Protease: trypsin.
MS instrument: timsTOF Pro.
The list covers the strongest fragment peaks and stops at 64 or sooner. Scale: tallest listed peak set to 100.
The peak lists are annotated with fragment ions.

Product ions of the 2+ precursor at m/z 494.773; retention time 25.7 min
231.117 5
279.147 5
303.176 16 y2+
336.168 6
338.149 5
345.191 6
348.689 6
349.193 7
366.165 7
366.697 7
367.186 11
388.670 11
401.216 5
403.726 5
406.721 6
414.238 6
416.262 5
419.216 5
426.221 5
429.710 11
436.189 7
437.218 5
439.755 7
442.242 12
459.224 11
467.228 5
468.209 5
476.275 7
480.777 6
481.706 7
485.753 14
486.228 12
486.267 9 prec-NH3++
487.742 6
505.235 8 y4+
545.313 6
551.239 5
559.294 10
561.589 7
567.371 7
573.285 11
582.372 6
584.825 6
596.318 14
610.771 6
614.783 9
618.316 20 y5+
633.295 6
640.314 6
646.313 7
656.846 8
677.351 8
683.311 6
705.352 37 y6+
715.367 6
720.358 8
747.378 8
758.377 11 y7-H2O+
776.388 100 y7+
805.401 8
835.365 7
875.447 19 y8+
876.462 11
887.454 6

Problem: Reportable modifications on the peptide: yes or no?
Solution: Negative.

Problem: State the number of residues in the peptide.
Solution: 9 amino acid residues.

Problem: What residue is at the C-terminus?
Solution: Arginine (R).

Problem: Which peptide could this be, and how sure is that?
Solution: IVASISDQR (0.99)

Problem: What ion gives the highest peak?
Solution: Peak m/z 776.388 -> y7+: the last 7 residues (ASISDQR), charge 1+.

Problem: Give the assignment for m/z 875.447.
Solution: The signal at m/z 875.447 is annotated y8+: the last 8 residues (VASISDQR), charge 1+.

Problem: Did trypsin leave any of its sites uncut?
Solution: No missed sites.

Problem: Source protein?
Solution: Pyruvate kinase (pyk, A0A076J0M3), residues 8 to 16.